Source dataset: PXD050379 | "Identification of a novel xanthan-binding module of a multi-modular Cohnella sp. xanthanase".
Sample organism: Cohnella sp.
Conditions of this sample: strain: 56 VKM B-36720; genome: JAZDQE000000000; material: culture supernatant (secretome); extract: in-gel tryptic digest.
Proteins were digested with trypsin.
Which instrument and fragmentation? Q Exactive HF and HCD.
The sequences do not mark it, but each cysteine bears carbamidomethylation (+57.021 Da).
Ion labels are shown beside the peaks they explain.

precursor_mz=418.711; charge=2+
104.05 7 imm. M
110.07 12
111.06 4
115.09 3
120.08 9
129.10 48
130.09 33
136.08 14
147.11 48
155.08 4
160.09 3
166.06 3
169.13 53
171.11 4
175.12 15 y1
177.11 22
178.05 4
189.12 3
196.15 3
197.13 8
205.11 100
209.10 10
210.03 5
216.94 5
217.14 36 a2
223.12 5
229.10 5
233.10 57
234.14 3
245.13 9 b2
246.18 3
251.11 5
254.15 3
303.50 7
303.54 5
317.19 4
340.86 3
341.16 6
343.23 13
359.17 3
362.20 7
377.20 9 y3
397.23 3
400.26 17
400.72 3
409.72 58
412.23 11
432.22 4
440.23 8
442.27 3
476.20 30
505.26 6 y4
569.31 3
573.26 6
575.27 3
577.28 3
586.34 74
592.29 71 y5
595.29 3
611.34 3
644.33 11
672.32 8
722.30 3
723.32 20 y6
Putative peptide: LMSQAMR (confidence 95%)
Elemental formula: C33H61N11O10S2
Theoretical neutral mass: 835.4044 Da
Share of listed intensity explained: 18%
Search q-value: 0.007
Neutral mass: 835.407 Da
Order taken from the database: A5-M6